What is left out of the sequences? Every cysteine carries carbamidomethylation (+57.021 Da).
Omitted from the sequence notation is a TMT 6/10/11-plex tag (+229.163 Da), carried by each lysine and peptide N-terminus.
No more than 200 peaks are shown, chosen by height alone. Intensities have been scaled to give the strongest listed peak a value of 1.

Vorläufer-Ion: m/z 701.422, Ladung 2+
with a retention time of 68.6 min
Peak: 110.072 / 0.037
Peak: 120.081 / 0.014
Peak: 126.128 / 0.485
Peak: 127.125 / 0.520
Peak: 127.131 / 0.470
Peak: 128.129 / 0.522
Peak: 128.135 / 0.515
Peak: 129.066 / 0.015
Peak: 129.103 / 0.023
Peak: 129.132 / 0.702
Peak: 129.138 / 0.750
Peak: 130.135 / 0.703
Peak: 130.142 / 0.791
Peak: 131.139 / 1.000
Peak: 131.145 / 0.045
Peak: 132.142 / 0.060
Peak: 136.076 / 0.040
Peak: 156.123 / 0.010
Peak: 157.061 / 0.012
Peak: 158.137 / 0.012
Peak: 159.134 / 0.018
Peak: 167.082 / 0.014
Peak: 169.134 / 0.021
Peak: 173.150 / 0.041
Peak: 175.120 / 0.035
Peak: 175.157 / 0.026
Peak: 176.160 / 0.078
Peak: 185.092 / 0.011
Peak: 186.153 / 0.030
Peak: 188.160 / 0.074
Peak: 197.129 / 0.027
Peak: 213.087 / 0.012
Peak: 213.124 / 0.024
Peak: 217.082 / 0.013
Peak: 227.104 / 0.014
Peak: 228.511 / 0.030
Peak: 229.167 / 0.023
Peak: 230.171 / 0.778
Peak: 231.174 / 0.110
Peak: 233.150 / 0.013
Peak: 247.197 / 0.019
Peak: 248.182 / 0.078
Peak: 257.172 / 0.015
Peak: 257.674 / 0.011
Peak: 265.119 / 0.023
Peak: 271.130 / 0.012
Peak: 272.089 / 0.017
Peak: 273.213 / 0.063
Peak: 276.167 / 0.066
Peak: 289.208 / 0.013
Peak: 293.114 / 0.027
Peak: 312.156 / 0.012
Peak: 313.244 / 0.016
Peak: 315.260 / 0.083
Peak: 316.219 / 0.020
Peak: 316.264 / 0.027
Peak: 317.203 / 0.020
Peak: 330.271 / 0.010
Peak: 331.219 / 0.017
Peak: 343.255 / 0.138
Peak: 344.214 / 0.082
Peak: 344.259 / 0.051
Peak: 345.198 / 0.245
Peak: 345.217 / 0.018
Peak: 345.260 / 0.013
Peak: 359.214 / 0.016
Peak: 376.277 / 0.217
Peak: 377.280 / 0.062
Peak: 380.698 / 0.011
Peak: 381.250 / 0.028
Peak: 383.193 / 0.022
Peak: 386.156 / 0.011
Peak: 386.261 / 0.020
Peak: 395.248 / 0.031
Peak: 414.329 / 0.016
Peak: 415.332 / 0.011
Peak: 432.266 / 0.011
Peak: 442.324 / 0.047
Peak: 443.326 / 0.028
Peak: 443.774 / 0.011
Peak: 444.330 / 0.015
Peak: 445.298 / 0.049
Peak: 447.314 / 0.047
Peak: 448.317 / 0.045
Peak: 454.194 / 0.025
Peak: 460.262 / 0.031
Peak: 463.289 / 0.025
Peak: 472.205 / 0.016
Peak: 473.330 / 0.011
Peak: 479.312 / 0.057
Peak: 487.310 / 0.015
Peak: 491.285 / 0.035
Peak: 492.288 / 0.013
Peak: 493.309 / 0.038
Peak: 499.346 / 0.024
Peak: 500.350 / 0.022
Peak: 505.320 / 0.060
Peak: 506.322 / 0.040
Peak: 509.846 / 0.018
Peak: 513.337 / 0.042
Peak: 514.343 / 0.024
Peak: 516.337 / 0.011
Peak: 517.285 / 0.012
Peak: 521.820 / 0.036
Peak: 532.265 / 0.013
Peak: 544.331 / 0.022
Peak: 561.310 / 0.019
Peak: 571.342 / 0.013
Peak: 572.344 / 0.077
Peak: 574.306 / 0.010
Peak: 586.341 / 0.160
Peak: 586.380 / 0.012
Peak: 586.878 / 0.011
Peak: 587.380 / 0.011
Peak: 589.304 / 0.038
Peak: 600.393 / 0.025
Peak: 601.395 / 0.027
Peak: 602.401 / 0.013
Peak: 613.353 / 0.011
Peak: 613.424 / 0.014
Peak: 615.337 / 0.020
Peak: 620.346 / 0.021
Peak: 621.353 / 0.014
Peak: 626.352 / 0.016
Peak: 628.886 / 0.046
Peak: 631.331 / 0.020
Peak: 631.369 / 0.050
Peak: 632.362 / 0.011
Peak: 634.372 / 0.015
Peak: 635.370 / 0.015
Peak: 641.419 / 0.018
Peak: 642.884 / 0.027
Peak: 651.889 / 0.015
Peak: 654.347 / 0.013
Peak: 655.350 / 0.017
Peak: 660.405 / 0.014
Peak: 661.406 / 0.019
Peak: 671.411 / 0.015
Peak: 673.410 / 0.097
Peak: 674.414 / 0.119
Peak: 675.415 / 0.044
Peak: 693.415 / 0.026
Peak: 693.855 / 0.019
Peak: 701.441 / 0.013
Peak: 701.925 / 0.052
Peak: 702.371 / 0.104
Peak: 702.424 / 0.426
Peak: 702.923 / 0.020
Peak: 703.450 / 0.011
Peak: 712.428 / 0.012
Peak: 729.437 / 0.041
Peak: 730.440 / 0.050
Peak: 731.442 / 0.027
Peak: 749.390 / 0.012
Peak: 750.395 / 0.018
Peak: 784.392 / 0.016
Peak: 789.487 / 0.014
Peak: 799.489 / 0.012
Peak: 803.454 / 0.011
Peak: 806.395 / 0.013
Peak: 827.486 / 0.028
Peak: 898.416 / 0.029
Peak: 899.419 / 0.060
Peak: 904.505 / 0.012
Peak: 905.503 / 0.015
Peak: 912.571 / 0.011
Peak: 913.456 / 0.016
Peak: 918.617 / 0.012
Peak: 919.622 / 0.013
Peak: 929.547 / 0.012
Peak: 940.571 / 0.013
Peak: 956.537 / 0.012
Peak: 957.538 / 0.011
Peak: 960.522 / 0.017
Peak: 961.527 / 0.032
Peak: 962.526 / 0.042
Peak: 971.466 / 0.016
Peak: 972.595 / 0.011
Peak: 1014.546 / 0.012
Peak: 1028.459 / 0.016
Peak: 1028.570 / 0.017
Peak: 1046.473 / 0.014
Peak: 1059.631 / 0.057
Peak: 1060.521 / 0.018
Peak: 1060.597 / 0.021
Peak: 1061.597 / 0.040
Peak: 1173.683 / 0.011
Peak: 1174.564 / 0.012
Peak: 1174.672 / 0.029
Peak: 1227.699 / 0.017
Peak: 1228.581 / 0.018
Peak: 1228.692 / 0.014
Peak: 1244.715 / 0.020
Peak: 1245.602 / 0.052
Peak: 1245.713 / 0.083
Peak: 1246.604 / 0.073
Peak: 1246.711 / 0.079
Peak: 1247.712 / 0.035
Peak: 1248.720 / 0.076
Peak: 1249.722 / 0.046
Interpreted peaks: tag reporter = 131.139; tag reporter = 130.142; tag ion = 230.171; tag reporter = 129.138; tag reporter = 130.135; tag reporter = 129.132; tag reporter = 128.129; tag reporter = 127.125; tag reporter = 128.135; tag reporter = 126.128; tag reporter = 127.131; y1 = 376.277; b1 = 343.255; tag ion 13C = 231.174; y4 = 673.410; a1 = 315.260; y1 13C = 377.280; tag reporter 13C = 132.142; b1 13C = 344.259; y2 = 447.314; b2 = 442.324; tag reporter = 131.145; b5 = 729.437; b2 13C = 443.326; a1 13C = 316.264; b4 = 600.393; b3 = 499.346; y7 = 960.522; a2 = 414.329; b2 13C2 = 444.330; a5 = 701.441; b1 13C2 = 345.260
Sequence: LVGTEPEAK
Reliability: 99%
Competing matches: -
Modified residues: only the fixed ones
Formula: C57[13C]8H110N12[15N]2O19
Matched intensity: 62%
From protein: C-1-tetrahydrofolate synthase, cytoplasmic (ADE3, P07245)
Residues: 663-671
Protein's organism: Saccharomyces cerevisiae
Order not fixed by the main ion series: P6-E7
Likely co-fragmented peptide: NFYEDEK (2+, m/z 701.87): b2 = 491.285; y2 = 505.320; y3 = 620.346; b3 = 654.347; y4 = 749.390; b5 = 898.416

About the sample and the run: Sample organism: Saccharomyces cerevisiae. The sample: strain: BY4743 (diploid); material: isolated nuclei. The peptides come from proteins digested with trypsin. Instrument | Q Exactive.